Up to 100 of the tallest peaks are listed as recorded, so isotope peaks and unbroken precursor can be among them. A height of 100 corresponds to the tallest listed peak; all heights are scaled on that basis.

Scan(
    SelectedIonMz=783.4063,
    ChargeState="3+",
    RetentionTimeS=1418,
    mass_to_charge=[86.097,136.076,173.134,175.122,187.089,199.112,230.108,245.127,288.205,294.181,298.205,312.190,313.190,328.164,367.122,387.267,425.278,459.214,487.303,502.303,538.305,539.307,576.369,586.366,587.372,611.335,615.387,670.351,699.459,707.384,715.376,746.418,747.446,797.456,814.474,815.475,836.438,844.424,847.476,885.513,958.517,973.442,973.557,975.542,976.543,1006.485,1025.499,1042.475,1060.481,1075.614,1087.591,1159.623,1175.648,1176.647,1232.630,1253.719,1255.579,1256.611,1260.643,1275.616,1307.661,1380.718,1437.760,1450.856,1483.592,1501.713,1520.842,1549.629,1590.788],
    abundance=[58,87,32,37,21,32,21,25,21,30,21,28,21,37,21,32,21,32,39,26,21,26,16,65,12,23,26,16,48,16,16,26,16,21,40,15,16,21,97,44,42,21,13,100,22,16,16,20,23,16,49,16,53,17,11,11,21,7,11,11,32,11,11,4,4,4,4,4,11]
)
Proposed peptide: DTLEKQEESITVQTMIDVLR, 0.99
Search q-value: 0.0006
Taxon: Bos taurus
Order taken from the database: D1-E4, K5-Q6, T11-V12
Fragment matches: 975.542 (y8) | 847.476 (y7) | 86.097 (immonium L/I) | 1175.648 (y10) | 958.517 (y8-NH3) | 175.122 (y1) | 387.267 (y3) | 459.214 (b4) | 502.303 (y4) | 615.387 (y5) | 746.418 (y6) | 1060.481 (b9) | 976.543 (y8 isotope) | 973.442 (b8) | 288.205 (y2) | 844.424 (b7) | 1042.475 (b9-H2O) | 1176.647 (y10 isotope) | 715.376 (b6) | 1256.611 (b11-H2O) | 1501.713 (b13)

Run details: The sample comes from Bos taurus. The proteins had been digested by trypsin. Tandem mass spectra were obtained on TripleTOF 5600.